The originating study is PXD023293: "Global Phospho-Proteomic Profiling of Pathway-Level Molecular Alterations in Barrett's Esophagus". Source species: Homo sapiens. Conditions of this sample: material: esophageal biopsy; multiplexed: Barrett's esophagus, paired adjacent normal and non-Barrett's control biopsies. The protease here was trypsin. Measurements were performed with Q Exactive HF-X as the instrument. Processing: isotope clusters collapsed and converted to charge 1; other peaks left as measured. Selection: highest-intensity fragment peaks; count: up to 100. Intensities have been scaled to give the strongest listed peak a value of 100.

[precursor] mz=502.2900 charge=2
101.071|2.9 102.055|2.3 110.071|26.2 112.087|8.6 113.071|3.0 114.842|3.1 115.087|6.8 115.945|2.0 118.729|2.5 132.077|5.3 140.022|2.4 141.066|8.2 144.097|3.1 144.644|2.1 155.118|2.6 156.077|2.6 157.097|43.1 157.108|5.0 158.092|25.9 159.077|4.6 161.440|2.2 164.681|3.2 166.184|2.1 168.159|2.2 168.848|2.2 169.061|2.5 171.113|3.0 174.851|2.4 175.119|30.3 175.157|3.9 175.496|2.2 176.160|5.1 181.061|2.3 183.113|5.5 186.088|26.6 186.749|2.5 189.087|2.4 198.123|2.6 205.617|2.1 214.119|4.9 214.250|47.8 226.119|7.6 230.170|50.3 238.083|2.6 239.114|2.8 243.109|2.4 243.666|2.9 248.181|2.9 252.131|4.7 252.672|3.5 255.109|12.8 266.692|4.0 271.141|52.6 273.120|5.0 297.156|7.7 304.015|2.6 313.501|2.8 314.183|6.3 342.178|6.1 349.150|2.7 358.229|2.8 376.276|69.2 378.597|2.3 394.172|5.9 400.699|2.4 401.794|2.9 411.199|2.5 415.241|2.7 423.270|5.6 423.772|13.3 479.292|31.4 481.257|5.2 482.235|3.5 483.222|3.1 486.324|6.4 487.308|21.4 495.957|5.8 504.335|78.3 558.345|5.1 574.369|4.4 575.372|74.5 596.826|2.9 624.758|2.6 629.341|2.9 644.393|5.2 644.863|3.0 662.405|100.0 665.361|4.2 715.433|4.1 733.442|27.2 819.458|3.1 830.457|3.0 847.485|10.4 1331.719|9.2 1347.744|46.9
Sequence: GVNASAQK[+229.1629]
P(correct): 0.99
Formula: C39[13C]4H75N12[15N]O14; Calculated monoisotopic mass: 1002.5661 Da; Precursor mass error: -0.6 ppm; Organism: Homo sapiens; Neutral mass: 1002.565 Da; Order taken from the database: G1-V2
Matched peaks:
101.071  imm. Q
141.066  AS-H2O internal
157.097  b2+
158.092  NA-CO internal
159.077  AS internal
186.088  NA internal
214.119  VN internal
230.170  whole tag
255.109  NAS-H2O internal
271.141  b3+
273.120  NAS internal
314.183  a4+
342.178  b4+
376.276  y1+
411.199  b5-H2O+
415.241  y6-H2O++
482.235  b6-H2O+
483.222  b6-NH3+
486.324  y2-H2O+
487.308  y2-NH3+
504.335  y2+
558.345  y3-NH3+
575.372  y3+
644.393  y4-H2O+
662.405  y4+
715.433  y5-H2O+
733.442  y5+
830.457  y6-NH3+
847.485  y6+